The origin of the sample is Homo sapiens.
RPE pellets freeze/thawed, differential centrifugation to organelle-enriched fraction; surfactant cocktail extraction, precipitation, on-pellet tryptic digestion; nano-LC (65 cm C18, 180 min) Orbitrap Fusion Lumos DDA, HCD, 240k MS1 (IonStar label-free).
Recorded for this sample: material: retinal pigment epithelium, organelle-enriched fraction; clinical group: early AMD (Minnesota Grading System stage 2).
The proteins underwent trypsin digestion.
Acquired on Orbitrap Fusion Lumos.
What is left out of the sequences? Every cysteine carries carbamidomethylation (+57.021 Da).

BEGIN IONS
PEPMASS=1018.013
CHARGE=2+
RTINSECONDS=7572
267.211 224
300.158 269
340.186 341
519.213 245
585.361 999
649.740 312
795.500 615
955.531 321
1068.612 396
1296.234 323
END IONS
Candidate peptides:
#1 EGLYMNTGTICPLPELVK (very likely)
Calculated mass: 2034.0166 Da
Intensity explained: 73%
Backbone bonds with an ion: 5 of 17
Protein: Serine palmitoyltransferase 1 (SPTLC1, O15269)
Precursor neutral mass: 2034.011 Da
Ion assignments: 585.361 y5, 795.500 y7, 1068.612 y9, 340.186 LPE internal, 955.531 y8, 300.158 b3